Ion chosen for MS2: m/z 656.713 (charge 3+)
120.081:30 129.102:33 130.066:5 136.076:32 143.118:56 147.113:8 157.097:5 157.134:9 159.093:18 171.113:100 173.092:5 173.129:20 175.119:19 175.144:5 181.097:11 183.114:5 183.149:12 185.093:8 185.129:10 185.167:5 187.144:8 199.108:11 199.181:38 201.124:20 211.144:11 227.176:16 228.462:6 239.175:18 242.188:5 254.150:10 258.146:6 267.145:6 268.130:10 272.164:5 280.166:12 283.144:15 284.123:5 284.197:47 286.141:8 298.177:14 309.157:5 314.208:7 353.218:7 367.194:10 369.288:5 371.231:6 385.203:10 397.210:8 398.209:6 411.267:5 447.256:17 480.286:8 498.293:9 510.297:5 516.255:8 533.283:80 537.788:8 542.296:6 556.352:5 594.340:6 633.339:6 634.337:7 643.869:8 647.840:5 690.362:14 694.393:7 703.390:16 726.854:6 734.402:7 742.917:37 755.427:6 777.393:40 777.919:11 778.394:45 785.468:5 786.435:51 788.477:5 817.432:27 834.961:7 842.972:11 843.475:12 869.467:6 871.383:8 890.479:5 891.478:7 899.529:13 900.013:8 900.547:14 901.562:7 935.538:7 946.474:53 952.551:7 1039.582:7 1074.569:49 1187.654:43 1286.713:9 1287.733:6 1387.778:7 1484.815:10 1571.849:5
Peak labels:
  175.119 y1 +R
  533.283 y4 +PFN
  267.145 y4 2+
  703.390 y6 +GI
  817.432 y7 +N
  946.474 y8 +E
  1074.569 y9 +K
  537.788 y9 2+
  1187.654 y10 +L
  1286.713 y11 +V
  643.869 y11 2+
  1387.778 y12 +T
  694.393 y12 2+
  1484.815 y13 +P
  742.917 y13 2+
  1571.849 y14 +S
  786.435 y14 2+
  842.972 y15 2+ +I
  171.113 b2 +VA
  284.197 b3 +L
  516.255 y4-NH3
  734.402 y13-NH3 2+
  777.919 y14-NH3 2+
  143.118 a2
  157.097 internal SP-CO
  157.134 internal AL-CO
  173.129 internal IS-CO
  181.097 internal PT-H2O
  183.114 internal IS-H2O
  183.149 internal IP-CO
  185.093 internal SP
  185.129 internal AL
  199.108 internal PT
  199.181 internal LI-CO
  201.124 internal IS
  211.144 internal IP
  227.176 internal LI
  242.188 internal LK
  258.146 internal KE
  268.130 internal SPT-H2O
  280.166 internal ISP-H2O
  286.141 internal SPT
  298.177 internal ISP
  314.208 internal LIS
  353.218 internal LKE-H2O
  371.231 internal LKE
  120.081 immonium F
  843.475 y15 2+ iso1
Candidate: VALISPTVLKENGIPFNR [0.99]
Modifications: none; Formula: C90H150N24O25; Calculated mass: 1967.1204 Da; Explained intensity: 65%; Cleavages seen: 13 of 17; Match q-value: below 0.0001; From protein: Lysine-specific demethylase 4D (KDM4D, Q6B0I6); Protein positions: 246-263

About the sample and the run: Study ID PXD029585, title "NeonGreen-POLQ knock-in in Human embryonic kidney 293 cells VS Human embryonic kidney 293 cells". Material from Homo sapiens was analysed. Experimental condition: strain: HEK-293T; material: nuclear extract; extract: mNeonGreen-Trap immunoprecipitation. Proteins were proteolysed with trypsin. Data were collected with HCD fragmentation on Orbitrap Exploris 480.